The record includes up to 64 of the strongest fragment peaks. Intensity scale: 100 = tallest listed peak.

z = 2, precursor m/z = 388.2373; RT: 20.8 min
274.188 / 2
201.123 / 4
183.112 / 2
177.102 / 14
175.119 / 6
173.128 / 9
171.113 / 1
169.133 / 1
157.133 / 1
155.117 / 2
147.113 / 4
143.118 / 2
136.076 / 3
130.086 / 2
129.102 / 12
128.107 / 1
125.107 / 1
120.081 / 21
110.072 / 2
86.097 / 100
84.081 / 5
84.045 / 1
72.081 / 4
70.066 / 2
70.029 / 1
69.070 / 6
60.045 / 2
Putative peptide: ISSTLVR
Est. probability: 80%
Next best: none found
Observed mass: 774.460 Da
Ion assignments:
  175.119 y1
  274.188 y2
  201.123 b2
  183.112 b2-H2O
  173.128 a2
  60.045 Imm-S
  72.081 Imm-V
  86.097 Imm-L/I

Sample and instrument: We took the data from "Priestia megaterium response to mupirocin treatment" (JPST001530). Material from Priestia megaterium NBRC 15308 = ATCC 14581 was analysed. Protease: trypsin. The data come from Q Exactive.